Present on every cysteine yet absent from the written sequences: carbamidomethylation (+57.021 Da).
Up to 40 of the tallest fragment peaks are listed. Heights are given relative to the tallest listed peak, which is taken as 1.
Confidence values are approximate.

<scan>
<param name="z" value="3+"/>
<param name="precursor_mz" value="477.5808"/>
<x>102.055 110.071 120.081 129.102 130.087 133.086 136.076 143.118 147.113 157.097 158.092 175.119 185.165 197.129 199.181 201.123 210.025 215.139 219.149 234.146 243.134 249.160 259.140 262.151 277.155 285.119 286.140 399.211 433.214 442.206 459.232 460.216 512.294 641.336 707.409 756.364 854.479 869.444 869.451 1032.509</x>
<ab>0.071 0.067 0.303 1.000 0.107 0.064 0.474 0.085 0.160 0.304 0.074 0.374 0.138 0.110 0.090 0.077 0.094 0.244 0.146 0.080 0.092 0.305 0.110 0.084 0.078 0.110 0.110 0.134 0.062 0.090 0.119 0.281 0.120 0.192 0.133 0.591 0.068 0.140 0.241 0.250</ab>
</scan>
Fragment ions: 129.102 is a2 | 756.364 is y6 | 136.076 is Y immonium | 175.119 is y1 | 249.160 is IY-CO internal | 157.097 is b2 | 215.139 is EI-CO internal | 869.451 is y7 | 641.336 is y5 | 399.211 is y3 | 512.294 is y4 | 286.140 is b3 | 243.134 is EI internal | 262.151 is y2 | 277.155 is IY internal | 158.092 is y1-NH3 | 102.055 is E immonium | 110.071 is H immonium
Possible peptides:
  GVEIYIDELHSR, probability 0.99
Modifications: none; Chemical formula: C63H99N17O21; Calculated mass: 1429.7201 Da; Precursor mass error: +0.3 ppm; Bond coverage: 9 of 11; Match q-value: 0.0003; Stretches of unproven order: G1-V2, I4-Y5

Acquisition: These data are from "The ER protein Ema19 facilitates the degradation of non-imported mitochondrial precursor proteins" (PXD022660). Organisms in this study: Chlamydomonas reinhardtii and Saccharomyces cerevisiae. For digestion, trypsin was used. The experiment used Q Exactive HF as its mass spectrometer. Peaks come from MaxQuant's processed lists, in which most multiply charged fragments are given as 1+.